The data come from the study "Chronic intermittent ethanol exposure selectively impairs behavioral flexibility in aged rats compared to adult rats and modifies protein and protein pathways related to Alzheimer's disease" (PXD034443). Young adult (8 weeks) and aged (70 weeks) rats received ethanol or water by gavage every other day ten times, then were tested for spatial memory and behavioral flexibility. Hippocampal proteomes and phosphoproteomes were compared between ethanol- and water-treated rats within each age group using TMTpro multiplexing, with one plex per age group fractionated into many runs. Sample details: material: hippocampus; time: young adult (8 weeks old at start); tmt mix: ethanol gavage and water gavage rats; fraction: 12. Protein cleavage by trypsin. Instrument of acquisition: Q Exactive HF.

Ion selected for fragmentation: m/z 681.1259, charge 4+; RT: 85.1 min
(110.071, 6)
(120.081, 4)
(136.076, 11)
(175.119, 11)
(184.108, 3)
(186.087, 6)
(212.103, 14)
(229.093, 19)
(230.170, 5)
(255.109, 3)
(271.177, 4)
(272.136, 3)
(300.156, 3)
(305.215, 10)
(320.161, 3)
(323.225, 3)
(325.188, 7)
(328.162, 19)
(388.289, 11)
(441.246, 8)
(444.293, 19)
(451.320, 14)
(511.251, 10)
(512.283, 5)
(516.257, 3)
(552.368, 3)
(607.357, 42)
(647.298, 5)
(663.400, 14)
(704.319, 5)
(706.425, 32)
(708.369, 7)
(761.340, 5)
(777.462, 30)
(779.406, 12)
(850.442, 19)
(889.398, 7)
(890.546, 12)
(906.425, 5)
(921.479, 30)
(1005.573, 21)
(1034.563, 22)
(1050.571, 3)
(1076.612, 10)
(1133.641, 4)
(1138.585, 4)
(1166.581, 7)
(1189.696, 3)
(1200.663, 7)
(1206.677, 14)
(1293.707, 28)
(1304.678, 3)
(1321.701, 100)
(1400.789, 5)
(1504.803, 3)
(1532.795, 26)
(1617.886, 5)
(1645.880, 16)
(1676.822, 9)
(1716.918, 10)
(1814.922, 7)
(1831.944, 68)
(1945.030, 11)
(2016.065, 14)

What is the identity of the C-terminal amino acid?
Arginine (R).

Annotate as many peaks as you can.
ion	m/z
y1	175.12
y4	444.29
y5	607.36
y6	706.43
y7	777.46
y8	890.55
y9	1005.57
y10	1076.61
y11	1189.70
y13	1400.79
b2	272.14
b4	516.26
b5	647.30
b6	704.32
b7	761.34
b8	889.40
b9	1321.70
b11	1532.80
b12	1645.88
b13	1716.92
b14	1831.94
b15	1945.03
b16	2016.07
y2-17	271.18
b2-17	255.11
b9-17	1304.68
b13-17^2+	850.44
b14-17	1814.92
a9	1293.71
a11	1504.80
a12	1617.89
internal-PN-28	184.11
internal-GQ	186.09
internal-PN	212.10
internal-LAD	300.16
internal-VYG	320.16
internal-PNL	325.19
internal-PNLAD	511.25
immonium F	120.08
immonium Y	136.08
intact tag	305.22

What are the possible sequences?
DRPFMGGQK(tmtpro)PNLADLAVYGVLR
Estimated confidence: 0.99
Could also be: -

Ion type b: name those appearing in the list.
b2, b4, b5, b6, b7, b8, b9, b11, b12, b13, b14, b15 and b16.